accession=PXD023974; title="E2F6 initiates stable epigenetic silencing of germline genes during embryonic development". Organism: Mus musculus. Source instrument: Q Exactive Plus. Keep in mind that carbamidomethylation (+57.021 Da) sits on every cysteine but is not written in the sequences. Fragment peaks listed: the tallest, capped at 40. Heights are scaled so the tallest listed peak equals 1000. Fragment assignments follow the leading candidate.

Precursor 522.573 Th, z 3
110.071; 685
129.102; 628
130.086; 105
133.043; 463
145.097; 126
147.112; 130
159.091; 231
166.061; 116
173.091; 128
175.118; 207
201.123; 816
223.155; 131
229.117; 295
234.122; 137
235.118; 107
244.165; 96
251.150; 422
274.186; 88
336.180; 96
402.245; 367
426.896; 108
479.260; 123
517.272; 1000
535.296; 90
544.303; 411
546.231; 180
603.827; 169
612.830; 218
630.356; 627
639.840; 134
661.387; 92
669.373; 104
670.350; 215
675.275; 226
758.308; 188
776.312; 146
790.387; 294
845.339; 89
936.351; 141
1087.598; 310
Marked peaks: y1 = 175.12, y2 = 274.19, y3 = 402.25, y4 = 517.27, y5 = 630.36, y6 = 790.39, b5 = 546.23, b6 = 675.28, b8 = 936.35, b7-H2O = 758.31, imm C(cam) = 133.04
Best hit: KGNMDETCIDQVR
How sure: almost certain
Other candidates: n/a
Modified residues: only the fixed ones
Intensity explained: 37%
Protein's organism: Mus musculus
Measured neutral mass: 1564.697 Da